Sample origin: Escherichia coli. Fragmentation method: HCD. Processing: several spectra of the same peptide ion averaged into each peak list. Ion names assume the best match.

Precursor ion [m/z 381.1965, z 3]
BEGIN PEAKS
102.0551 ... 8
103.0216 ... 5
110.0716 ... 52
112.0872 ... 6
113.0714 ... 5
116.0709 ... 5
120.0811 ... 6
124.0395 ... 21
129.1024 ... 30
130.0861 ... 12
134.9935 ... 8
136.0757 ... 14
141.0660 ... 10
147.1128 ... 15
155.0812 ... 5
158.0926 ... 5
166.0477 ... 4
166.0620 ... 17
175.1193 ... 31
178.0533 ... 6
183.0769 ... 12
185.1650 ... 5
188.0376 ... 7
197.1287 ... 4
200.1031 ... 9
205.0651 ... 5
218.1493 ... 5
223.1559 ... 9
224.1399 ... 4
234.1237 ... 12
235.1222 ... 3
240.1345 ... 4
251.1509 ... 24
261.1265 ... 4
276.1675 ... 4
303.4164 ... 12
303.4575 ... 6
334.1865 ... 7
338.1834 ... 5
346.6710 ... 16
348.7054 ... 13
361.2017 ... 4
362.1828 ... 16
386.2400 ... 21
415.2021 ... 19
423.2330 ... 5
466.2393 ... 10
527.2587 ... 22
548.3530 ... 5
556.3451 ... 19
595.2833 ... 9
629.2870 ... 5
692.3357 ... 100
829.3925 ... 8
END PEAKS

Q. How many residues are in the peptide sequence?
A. 9 residues.

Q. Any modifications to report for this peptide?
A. The answer is no.

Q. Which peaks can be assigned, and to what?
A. 175.1193: y1 | 338.1834: y2 | 466.2393: y3 | 595.2833: y4 | 692.3357: y5 | 346.6710: y5 2+ | 829.3925: y6 | 415.2021: y6 2+ | 200.1031: b2 | 158.0926: y1-NH3 | 527.2587: y8-NH3 2+ | 183.0769: b2-NH3 | 223.1559: int(IH-CO) | 235.1222: int(HP) | 251.1509: int(IH) | 102.0551: imm(E) | 110.0716: imm(H) | 112.0872: imm(R-NH3) | 136.0757: imm(Y)

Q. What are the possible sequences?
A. AQIHPEQYR, 0.99